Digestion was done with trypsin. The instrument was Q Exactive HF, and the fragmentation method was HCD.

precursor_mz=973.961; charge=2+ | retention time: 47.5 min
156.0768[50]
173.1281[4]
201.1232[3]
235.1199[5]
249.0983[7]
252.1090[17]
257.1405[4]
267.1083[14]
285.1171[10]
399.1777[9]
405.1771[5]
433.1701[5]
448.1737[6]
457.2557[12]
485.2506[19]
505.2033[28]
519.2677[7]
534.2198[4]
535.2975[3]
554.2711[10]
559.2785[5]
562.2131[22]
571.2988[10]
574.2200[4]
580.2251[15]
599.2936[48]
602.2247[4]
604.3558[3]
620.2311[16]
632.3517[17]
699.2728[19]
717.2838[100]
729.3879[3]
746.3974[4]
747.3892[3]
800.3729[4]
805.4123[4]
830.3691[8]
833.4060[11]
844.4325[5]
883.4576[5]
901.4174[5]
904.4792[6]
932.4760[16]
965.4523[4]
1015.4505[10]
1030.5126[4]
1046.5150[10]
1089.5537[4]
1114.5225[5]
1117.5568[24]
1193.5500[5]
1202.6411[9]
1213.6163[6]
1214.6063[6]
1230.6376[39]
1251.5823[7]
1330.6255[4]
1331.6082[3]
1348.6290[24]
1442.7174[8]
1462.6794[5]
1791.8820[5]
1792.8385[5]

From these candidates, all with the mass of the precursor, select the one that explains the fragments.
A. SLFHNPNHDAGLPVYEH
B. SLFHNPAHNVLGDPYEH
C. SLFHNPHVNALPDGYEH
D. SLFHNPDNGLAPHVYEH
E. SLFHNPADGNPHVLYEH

C. Per candidate, the matched b and y ions number 10 for A, 15 for B, 22 for C, 10 for D and 10 for E.

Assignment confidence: almost certain, 99%
Assignments: [(156.0768, "y1"), (173.1281, "a2"), (201.1232, "b2"), (235.1199, "internal-PH"), (252.1090, "internal-HN"), (267.1083, "y2-18"), (285.1171, "y2"), (399.1777, "internal-FHN"), (433.1701, "internal-PDGY"), (457.2557, "a4"), (485.2506, "b4"), (505.2033, "y4"), (519.2677, "internal-PHVNA"), (559.2785, "b10^2+"), (562.2131, "internal-PDGYE"), (571.2988, "a5"), (599.2936, "b5"), (602.2247, "y5-18"), (620.2311, "y5"), (632.3517, "internal-PHVNAL"), (699.2728, "y6-18"), (717.2838, "y6"), (800.3729, "y14^2+"), (805.4123, "a7"), (830.3691, "y7"), (833.4060, "b7"), (904.4792, "a8"), (932.4760, "b8"), (965.4523, "precursor-17^2+"), (1015.4505, "y9"), (1046.5150, "b9"), (1089.5537, "a10"), (1114.5225, "y10"), (1117.5568, "b10"), (1202.6411, "a11"), (1213.6163, "b11-17"), (1230.6376, "b11"), (1251.5823, "y11"), (1330.6255, "y12-18"), (1331.6082, "y12-17"), (1348.6290, "y12"), (1442.7174, "b13"), (1462.6794, "y13")]